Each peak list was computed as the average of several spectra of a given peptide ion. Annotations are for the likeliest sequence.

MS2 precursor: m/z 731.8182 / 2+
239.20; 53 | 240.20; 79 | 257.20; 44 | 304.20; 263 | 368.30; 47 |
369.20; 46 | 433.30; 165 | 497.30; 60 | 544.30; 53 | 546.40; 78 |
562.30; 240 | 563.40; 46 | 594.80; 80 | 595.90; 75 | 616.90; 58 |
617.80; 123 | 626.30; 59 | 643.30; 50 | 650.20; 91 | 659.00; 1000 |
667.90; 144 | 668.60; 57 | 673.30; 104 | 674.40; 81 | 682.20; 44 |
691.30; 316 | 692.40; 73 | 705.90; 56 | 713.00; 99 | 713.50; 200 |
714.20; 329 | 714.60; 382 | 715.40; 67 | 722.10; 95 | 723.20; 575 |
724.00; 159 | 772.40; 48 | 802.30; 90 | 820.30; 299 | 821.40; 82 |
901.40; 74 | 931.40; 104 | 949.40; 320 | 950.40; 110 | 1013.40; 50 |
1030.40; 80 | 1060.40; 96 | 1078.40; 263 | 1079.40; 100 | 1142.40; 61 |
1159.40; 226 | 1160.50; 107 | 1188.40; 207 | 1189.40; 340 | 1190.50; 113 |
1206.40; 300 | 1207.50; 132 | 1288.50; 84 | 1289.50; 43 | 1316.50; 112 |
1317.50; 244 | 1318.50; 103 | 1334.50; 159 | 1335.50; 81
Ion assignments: 239.20: b2-H2O; 240.20: b2-NH3; 257.20: b2; 304.20: y2; 368.30: b3-NH3; 433.30: y3; 497.30: b4-NH3; 544.30: y4-H2O; 562.30: y4; 563.40: y4 M+1; 594.80: y9-H2O(2+); 626.30: b5-NH3; 643.30: b5; 659.00: y10-H2O(2+); 667.90: y10(2+); 673.30: y5-H2O; 691.30: y5; 692.40: y5 M+1; 723.20: parent-H2O(2+); 772.40: b6; 802.30: y6-H2O; 820.30: y6; 821.40: y6 M+1; 901.40: b7; 931.40: y7-H2O; 949.40: y7; 950.40: y7 M+1; 1013.40: b8-NH3; 1030.40: b8; 1060.40: y8-H2O; 1078.40: y8; 1079.40: y8 M+1; 1142.40: b9-NH3; 1159.40: b9; 1160.50: b9 M+1; 1188.40: y9-H2O; 1189.40: y9-NH3; 1190.50: y9-NH3 M+1; 1206.40: y9; 1207.50: y9 M+1; 1288.50: b10; 1289.50: b10 M+1; 1316.50: y10-H2O; 1317.50: y10-NH3; 1318.50: y10-NH3 M+1; 1334.50: y10; 1335.50: y10 M+1
Candidate: KQQEEEEEEER [0.99]
PTMs: none; Matched intensity: 79%; Protein's organism: Rattus norvegicus; Order not shown by the fragments: none

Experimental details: Sample: Rattus norvegicus. Fragmented by CID. Expect fragment mass errors of up to 0.5 m/z.